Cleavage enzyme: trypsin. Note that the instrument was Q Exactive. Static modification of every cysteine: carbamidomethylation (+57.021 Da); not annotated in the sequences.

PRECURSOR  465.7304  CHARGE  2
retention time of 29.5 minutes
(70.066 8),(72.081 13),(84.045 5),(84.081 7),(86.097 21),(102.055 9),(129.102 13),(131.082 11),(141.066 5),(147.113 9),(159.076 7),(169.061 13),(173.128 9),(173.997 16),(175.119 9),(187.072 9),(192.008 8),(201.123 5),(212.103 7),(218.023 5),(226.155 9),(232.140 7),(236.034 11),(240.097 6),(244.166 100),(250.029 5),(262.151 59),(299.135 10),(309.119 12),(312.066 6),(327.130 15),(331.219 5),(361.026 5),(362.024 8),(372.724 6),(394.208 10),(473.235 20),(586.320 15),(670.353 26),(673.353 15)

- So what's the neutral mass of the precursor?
  929.446 Da; that is (m/z − 1.00728) times 2.

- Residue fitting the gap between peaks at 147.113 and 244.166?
  The spacing comes out at 97.053. That corresponds to proline (P), residue mass 97.053.

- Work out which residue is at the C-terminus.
  K = lysine.

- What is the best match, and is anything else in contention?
  EGASLNDPK [near certain, 99%]

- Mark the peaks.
  - 244.166: y2
- 86.097: immonium L/I
- 473.235: y4
- 327.130: b4-H2O
- 586.320: y5
- 673.353: y6
- 129.102: y1-H2O
- 169.061: b2-H2O
- 226.155: y2-H2O
- 147.113: y1
- 187.072: b2
- 173.128: SL-CO internal
- 102.055: a1
- 70.066: immonium P
- 84.081: immonium K-NH3
- 159.076: a2
- 240.097: b3-H2O
- 201.123: SL internal
- 84.045: immonium E-H2O

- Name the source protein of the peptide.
  L-arginine-binding protein (aotJ, G3XD47), residues 118 to 126.

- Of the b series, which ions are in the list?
  b2.

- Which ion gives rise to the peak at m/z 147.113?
  What appears at m/z 147.113 is y1, namely the last residue (K), charge 1+.

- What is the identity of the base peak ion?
  For m/z 244.166, the assignment is y2: the last 2 residues (PK), charge 1+.